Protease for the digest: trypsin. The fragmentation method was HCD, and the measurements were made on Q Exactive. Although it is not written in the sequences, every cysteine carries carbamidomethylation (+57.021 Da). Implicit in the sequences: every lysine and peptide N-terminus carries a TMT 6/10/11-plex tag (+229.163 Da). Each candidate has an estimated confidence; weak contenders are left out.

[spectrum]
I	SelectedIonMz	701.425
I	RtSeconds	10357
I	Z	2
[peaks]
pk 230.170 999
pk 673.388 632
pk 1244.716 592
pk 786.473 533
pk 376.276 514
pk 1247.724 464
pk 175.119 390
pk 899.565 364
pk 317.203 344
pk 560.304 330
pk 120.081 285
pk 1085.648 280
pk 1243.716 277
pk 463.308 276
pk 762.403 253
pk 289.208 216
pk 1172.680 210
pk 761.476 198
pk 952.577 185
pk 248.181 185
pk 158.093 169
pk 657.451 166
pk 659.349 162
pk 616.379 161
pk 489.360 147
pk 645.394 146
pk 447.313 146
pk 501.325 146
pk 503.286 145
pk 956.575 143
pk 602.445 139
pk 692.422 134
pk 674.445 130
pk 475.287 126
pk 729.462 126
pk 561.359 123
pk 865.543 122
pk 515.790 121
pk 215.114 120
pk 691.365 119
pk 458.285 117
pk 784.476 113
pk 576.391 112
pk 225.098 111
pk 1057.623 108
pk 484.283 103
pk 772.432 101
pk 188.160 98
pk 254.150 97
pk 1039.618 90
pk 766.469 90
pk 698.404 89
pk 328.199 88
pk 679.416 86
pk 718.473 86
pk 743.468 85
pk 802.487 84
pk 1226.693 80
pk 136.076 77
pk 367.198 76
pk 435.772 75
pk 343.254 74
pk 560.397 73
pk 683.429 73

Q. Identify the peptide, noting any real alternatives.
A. SWGLILGTLGR (confidence 0.99)

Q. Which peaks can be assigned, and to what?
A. 230.170 [tag ion] | 673.388 [b4+] | 786.473 [b5+] | 175.119 [y1+] | 899.565 [b6+] | 317.203 [b1+] | 560.304 [b3+] | 1085.648 [y10+] | 289.208 [a1+] | 158.093 [y1-NH3+] | 616.379 [y6+] | 645.394 [a4+] | 503.286 [b2+] | 956.575 [b7+] | 692.422 [prec-H2O++] | 475.287 [a2+] | 729.462 [y7+] | 215.114 [y2-NH3+] | 1057.623 [b8+] | 1039.618 [b8-H2O+] | 328.199 [y3-NH3+]

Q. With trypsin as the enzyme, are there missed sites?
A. There are none.

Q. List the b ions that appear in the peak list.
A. b1, b2, b3, b4, b5, b6, b7 and b8.

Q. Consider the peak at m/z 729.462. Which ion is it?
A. Peak at m/z 729.462, assigned y7+: the last 7 residues (ILGTLGR), charge 1+.

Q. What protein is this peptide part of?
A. 2-(3-amino-3-carboxypropyl)histidine synthase subunit 1 (DPH1, Q9BZG8), residues 284 to 294.